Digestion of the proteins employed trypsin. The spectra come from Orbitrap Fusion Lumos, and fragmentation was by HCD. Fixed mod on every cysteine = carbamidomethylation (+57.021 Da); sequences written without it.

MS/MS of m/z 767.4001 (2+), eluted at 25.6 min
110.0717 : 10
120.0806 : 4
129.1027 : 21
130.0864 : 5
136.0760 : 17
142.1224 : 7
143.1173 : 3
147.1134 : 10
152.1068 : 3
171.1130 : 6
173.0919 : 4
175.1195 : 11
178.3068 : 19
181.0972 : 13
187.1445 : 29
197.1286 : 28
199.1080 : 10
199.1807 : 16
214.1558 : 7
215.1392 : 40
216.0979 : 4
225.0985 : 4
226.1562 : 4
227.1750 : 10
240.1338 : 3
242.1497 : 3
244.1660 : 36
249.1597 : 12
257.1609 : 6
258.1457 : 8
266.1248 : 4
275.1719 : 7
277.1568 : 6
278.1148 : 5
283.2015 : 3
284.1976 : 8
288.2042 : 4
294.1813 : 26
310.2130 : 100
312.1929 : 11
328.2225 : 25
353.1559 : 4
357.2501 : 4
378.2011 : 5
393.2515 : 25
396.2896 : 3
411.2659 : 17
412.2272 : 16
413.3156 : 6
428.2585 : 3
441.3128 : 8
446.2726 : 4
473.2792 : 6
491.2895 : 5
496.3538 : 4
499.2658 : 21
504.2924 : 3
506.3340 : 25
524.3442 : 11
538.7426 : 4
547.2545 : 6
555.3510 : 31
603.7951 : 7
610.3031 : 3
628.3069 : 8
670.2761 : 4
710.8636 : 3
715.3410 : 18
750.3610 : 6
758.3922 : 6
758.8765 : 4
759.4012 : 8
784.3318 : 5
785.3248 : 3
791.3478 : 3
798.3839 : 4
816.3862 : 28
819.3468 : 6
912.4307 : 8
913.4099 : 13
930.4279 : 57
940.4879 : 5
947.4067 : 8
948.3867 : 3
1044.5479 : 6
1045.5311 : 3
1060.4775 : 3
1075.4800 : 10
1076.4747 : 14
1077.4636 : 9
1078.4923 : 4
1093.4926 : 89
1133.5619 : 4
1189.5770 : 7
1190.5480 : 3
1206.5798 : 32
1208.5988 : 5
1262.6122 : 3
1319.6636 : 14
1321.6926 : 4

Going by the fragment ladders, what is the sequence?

In neutral form, the 2+ precursor at m/z 767.4001 has a mass of 1532.786 Da.

Stepping through the y ions from the C-terminus, beginning from water plus a proton (19.018):
y1 147.1134: +128.0956 = K
y2 275.1719: +128.0585 = Q
y3 412.2272: +137.0553 = H
y4 499.2658: +87.0386 = S
y5 628.3069: +129.0411 = E
y6 715.3410: +87.0341 = S
y7 816.3862: +101.0452 = T
y8 930.4279: +114.0417 = N
y9 1093.4926: +163.0647 = Y
y10 1206.5798: +113.0872 = L/I
y11 1319.6636: +113.0838 = L/I
Gap from the last y ion to MH+: 214.13 = a gap consistent with L/I + T

b ladder as read from the N-terminus, with a proton (1.007) as the base:
b2 215.1392: +214.1319 = a gap consistent with L/I + T
b3 328.2225: +113.0833 = L/I
b4 441.3128: +113.0903 = L/I

From these steps alone: {214.1319}LLYNTSESHQK. L = Leu or Ile.

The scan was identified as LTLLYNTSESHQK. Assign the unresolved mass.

The gap of 214.1319 is LT, calculated 214.132.
Calculated mass 1532.783 Da; observed 1532.786 Da.

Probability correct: 0.99
Assigned peaks:
147.1134  y1+ +K
275.1719  y2+ +Q
412.2272  y3+ +H
499.2658  y4+ +S
628.3069  y5+ +E
715.3410  y6+ +S
816.3862  y7+ +T
930.4279  y8+ +N
1093.4926  y9+ +Y
547.2545  y9++
1206.5798  y10+ +L
603.7951  y10++
1319.6636  y11+ +L
710.8636  y12++ +T
215.1392  b2+ +LT
328.2225  b3+ +L
441.3128  b4+ +L
129.1027  y1-H2O+
130.0864  y1-NH3+
257.1609  y2-H2O+
258.1457  y2-NH3+
610.3031  y5-H2O+
798.3839  y7-H2O+
912.4307  y8-H2O+
913.4099  y8-NH3+
1075.4800  y9-H2O+
1076.4747  y9-NH3+
538.7426  y9-NH3++
197.1286  b2-H2O+
310.2130  b3-H2O+
187.1445  a2+
413.3156  a4+
758.3922  parent-H2O++
758.8765  parent-NH3++
199.1807  internal-LL-CO
216.0979  internal-NT
225.0985  internal-SH
227.1750  internal-LL
249.1597  internal-LY-CO
266.1248  internal-HQ
277.1568  internal-LY
278.1148  internal-YN
353.1559  internal-SHQ
491.2895  internal-TLLY
110.0717  H immonium
136.0760  Y immonium